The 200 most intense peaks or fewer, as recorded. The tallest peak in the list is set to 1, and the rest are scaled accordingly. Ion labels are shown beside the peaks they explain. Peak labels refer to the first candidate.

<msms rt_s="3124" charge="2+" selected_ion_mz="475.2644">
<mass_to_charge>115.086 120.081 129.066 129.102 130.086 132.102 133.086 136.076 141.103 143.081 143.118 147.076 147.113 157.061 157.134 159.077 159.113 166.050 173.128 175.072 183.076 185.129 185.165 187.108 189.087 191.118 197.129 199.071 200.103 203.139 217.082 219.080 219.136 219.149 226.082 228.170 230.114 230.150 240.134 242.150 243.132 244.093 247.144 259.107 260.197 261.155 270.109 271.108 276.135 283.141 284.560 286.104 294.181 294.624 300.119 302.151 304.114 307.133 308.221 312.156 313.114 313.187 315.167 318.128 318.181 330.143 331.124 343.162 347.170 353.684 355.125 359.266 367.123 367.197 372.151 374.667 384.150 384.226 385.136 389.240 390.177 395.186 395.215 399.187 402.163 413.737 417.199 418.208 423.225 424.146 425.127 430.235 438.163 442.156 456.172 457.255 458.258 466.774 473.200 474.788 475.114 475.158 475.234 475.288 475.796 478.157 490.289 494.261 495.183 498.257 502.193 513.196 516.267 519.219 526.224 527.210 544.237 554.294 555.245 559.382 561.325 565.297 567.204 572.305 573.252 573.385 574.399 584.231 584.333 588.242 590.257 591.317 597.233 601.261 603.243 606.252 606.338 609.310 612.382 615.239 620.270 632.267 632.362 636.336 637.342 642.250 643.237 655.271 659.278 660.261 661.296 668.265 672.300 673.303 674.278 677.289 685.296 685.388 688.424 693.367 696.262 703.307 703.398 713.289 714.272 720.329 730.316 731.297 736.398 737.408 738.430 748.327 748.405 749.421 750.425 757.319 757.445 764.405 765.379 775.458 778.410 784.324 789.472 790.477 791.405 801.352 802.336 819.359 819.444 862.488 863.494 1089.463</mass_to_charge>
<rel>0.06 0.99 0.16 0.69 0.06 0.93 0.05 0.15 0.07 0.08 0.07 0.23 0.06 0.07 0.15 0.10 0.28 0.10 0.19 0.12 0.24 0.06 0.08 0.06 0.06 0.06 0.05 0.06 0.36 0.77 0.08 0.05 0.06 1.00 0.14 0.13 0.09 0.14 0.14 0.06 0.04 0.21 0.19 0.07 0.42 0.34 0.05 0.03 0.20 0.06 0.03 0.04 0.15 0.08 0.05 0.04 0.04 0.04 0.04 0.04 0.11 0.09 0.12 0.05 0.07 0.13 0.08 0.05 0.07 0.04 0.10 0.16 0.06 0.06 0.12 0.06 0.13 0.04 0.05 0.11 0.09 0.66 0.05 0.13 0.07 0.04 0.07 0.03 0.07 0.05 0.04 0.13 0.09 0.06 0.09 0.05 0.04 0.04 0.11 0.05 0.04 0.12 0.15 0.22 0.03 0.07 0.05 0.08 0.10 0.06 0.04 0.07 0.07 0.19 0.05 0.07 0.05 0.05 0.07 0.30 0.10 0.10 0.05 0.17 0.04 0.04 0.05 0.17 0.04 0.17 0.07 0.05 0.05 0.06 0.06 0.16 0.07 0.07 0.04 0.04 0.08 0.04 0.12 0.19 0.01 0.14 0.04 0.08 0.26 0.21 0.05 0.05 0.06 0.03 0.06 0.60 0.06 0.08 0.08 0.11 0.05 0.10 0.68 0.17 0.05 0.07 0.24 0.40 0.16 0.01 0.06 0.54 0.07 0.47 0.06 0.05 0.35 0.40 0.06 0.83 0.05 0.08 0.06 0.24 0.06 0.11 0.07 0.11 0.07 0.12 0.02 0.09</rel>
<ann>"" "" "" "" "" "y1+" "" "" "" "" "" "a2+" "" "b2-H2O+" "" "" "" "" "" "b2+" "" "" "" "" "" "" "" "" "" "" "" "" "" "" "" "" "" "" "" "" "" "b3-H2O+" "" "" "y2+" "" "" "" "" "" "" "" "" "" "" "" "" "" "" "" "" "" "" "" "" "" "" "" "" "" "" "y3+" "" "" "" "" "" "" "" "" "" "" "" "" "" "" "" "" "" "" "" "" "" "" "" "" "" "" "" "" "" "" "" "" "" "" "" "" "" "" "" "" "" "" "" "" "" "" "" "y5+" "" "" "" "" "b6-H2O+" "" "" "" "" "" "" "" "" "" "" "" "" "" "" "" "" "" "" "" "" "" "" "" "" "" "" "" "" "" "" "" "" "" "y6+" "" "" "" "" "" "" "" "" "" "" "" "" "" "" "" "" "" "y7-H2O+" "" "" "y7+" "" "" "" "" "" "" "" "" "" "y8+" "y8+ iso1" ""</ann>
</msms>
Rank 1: SSSETVVKL
Estimated probability: 0.99
PTMs: none
Elemental formula: C40H72N10O16
Calculated mass: 948.5128 Da
Precursor mass error: +1.5 ppm
Matched intensity: 15%
Bond coverage: 7 of 8
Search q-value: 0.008
Protein: FERM domain-containing protein 6 (FRMD6, Q96NE9)
Organism: Homo sapiens
Measured neutral mass: 948.514 Da
Residues whose order the peaks leave open: T5-V6

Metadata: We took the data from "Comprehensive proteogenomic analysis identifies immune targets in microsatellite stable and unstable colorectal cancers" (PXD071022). The sample was prepared from Homo sapiens. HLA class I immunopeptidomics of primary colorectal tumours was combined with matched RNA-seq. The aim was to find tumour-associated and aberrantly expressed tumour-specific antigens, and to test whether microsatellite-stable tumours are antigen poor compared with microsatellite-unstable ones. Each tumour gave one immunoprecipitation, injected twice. Experimental condition: material: primary tumor tissue (colon); clinical group: gastrointestinal stromal tumor; extract: HLA class I peptides (W6/32 immunoprecipitation). Enzyme: none (no digestion step). Acquired on Orbitrap Ascend.